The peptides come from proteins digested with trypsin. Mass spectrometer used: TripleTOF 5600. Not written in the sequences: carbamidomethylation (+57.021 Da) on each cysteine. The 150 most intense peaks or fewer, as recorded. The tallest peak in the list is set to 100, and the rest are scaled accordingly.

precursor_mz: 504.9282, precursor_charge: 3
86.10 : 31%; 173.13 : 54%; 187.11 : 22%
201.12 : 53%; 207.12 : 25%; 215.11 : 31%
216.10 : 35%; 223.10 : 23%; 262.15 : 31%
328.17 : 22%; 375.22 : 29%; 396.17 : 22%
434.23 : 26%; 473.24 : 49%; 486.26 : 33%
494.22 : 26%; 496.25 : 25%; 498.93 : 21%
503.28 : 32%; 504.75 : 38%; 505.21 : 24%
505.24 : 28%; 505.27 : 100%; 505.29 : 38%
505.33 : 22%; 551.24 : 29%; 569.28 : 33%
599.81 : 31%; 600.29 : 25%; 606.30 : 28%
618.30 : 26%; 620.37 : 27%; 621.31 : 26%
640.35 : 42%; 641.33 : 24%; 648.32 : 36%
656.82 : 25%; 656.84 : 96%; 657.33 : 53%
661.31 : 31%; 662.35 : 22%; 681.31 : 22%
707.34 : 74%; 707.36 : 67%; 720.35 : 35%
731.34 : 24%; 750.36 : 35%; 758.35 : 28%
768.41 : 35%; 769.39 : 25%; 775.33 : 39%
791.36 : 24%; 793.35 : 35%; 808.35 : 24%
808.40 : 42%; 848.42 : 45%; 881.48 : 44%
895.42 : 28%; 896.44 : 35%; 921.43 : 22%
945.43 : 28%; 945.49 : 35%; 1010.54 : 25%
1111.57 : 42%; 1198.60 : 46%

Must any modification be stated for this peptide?
No, there is none to report.

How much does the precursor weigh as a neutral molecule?
Neutral mass = 3 × (m/z − 1.00728) = 1511.763 Da.

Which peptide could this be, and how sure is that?
VTNSTELQHQLDK (confident)

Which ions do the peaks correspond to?
707.36 = y12 2+; 173.13 = a2; 201.12 = b2; 1198.60 = y10; 881.48 = y7; 640.35 = y5; 1111.57 = y9; 648.32 = y11-NH3 2+; 768.41 = y6; 486.26 = y4-NH3; 503.28 = y4; 86.10 = immonium L/I; 599.81 = y10 2+; 375.22 = y3; 1010.54 = y8; 656.82 = y11 2+; 498.93 = p-H2O 3+